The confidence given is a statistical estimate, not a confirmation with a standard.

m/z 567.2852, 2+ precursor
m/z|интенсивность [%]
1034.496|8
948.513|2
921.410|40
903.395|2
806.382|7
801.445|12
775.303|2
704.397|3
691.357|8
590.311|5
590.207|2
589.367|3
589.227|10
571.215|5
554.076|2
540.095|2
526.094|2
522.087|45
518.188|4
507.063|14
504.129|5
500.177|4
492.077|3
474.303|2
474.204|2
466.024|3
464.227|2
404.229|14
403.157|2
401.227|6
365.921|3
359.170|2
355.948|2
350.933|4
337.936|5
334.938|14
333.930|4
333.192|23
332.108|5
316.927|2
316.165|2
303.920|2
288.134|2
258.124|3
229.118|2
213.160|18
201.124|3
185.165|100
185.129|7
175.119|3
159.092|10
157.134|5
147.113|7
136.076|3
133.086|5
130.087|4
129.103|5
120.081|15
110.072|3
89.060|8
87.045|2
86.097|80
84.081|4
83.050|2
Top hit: VIN[Deamidated]DTWAWK [99%]
Modified residues: deamidation on N3
Error: +0.5 ppm
Cleavages seen: 8 of 8
Precursor neutral mass: 1132.556 Da
Fragment matches:
185.17  a2
86.10  imm L/I
921.41  y7
333.19  y2
213.16  b2
404.23  y3
159.09  imm W
691.36  y5
1034.50  y8
806.38  y6
147.11  y1
129.10  y1-H2O
332.11  int. N[Deamidated]DT
590.31  y4
84.08  imm K-NH3
518.19  int. N[Deamidated]DTW
130.09  y1-NH3
258.12  int. WA
201.12  int. IN[Deamidated]-CO
316.17  y2-NH3
359.17  int. TWA
288.13  int. TW
229.12  int. IN[Deamidated]
903.40  y7-H2O

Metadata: Material from Cricetulus griseus was analysed. Cell surface glycans oxidised with periodate, labelled with biocytin hydrazide; lysis, trypsin digestion, streptavidin capture of glycopeptides, PNGaseF release; nano-LC-ESI-MS/MS on Q Exactive HF-X. Recorded for this sample: strain: CHO cells; material: cells; extract: cell surface capture N-glycopeptides (biotin hydrazide, streptavidin, PNGaseF release). Protein digestion was performed with trypsin. Spectra were acquired on Q Exactive HF-X.